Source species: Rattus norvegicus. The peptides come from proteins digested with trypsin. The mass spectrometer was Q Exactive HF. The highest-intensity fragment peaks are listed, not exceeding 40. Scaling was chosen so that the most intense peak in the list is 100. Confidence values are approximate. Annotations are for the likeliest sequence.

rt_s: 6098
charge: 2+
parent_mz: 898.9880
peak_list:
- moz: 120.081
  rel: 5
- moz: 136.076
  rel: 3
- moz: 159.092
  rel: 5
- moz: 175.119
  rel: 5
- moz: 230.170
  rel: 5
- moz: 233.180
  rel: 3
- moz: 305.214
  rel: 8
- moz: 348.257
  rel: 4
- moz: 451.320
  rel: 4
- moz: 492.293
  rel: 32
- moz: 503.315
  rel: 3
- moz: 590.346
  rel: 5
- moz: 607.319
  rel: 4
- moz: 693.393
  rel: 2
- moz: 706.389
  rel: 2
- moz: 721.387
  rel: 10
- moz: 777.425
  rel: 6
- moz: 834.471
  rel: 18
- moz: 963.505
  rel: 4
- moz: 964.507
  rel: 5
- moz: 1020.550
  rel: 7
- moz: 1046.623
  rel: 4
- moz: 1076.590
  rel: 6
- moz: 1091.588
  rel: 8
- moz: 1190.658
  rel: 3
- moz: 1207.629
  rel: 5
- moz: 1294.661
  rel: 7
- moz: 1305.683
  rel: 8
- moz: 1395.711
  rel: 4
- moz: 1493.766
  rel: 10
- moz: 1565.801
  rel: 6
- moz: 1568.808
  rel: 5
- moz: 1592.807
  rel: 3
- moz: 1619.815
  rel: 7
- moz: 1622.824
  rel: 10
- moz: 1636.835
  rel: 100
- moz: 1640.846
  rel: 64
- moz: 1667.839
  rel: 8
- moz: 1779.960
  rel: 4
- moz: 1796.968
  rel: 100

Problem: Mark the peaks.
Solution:
175.119  y(1) +R
492.293  y(4) +LFG
607.319  y(5) +D
706.389  y(6) +V
777.425  y(7) +A
963.505  y(8) +W
1076.590  y(9) +L
1207.629  y(10) +M
1294.661  y(11) +S
1395.711  y(12) +T
503.315  b(2) +[TMTpro]-PT
590.346  b(3) +S
721.387  b(4) +M
834.471  b(5) +L
1020.550  b(6) +W
1091.588  b(7) +A
1190.658  b(8) +V
1305.683  b(9) +D
693.393  a(4)
1796.968  precursor
120.081  immonium F
159.092  immonium W
305.214  intact tag

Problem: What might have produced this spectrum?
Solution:
1. [TMTpro]-PTSMLWAVDLFGR - 0.99

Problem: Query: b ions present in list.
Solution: b2, b3, b4, b5, b6, b7, b8 and b9.